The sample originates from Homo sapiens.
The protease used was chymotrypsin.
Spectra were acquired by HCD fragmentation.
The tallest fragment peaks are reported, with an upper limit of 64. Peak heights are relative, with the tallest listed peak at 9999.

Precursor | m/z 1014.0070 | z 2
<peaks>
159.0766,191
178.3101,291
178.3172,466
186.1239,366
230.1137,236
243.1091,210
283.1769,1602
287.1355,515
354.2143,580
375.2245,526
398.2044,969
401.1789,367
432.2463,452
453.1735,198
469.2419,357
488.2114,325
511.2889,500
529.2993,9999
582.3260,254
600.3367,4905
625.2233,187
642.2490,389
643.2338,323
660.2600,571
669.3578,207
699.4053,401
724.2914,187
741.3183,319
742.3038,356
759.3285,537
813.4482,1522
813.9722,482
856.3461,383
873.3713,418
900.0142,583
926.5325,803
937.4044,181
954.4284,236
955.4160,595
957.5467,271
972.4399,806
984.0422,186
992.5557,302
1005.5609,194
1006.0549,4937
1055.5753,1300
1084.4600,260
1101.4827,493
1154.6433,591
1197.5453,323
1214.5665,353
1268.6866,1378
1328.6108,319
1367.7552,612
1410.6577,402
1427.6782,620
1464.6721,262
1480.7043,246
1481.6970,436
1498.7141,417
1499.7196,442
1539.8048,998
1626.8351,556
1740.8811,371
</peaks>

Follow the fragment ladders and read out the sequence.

Precursor m/z 1014.0070 at 2+ works out to 2025.999 Da neutral mass.

Reading from the C-terminal end, the y series starts at water plus a proton (19.018):
y? 375.2245: +356.2067 = residues left unassigned
y? 432.2463: +57.0218 = G
y? 529.2993: +97.0530 = P
y? 600.3367: +71.0374 = A
y? 699.4053: +99.0686 = V
y? 813.4482: +114.0429 = N
y? 926.5325: +113.0843 = L/I
y? 1055.5753: +129.0428 = E
y? 1154.6433: +99.0680 = V
y? 1268.6866: +114.0433 = N
y? 1367.7552: +99.0686 = V
y? 1539.8048: +172.0496 = a mass that would fit D + G
y? 1626.8351: +87.0303 = S
y? 1740.8811: +114.0460 = N
Subtracting the last y ion from MH+: 286.13 = residues left unassigned

b series, N-terminal end first, starting from the mass of a proton (1.007):
b2 159.0766: +158.0693 = a mass that would fit A + S, or G + T
b3 287.1355: +128.0589 = Q
b4 401.1789: +114.0434 = N
b5 488.2114: +87.0325 = S
b7 660.2600: +172.0486 = a mass that would fit D + G
b8 759.3285: +99.0685 = V
b9 873.3713: +114.0428 = N
b10 972.4399: +99.0686 = V
b11 1101.4827: +129.0428 = E
b12 1214.5665: +113.0838 = L/I
b13 1328.6108: +114.0443 = N
b14 1427.6782: +99.0674 = V
b15 1498.7141: +71.0359 = A

Reading, N- to C-terminus: [158.0693 Da]QNS[172.0486 Da]VNVELNVAPG[356.2067 Da] (unresolved stretches are given as masses). Any L could be I.

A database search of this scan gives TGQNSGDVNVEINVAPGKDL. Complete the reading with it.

TG weighs 158.069, for the gap of 158.0693.
GD weighs 172.048, for the gap of 172.0486.
KDL weighs 356.206, for the gap of 356.2067.
Calculated mass 2025.997 Da; observed 2025.999 Da.

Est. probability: 99%
Assigned peaks: y3 375.2245, y4 432.2463, y5 529.2993, y6 600.3367, y7 699.4053, y8 813.4482, y9 926.5325, y10 1055.5753, y11 1154.6433, y12 1268.6866, y13 1367.7552, y15 1539.8048, y16 1626.8351, y17 1740.8811, b2 159.0766, b3 287.1355, b4 401.1789, b5 488.2114, b7 660.2600, b8 759.3285, b9 873.3713, b10 972.4399, b11 1101.4827, b12 1214.5665, b13 1328.6108, b14 1427.6782, b15 1498.7141, y5-H2O 511.2889, y6-H2O 582.3260, b7-H2O 642.2490, b7-NH3 643.2338, b8-H2O 741.3183, b8-NH3 742.3038, b9-NH3 856.3461, b10-H2O 954.4284, b10-NH3 955.4160, b11-NH3 1084.4600, b12-NH3 1197.5453, b14-NH3 1410.6577, b15-H2O 1480.7043, b15-NH3 1481.6970, int GK 186.1239, int QN 243.1091, int PGK 283.1769, int APGK 354.2143, int PGKD 398.2044, b15 isotope 1499.7196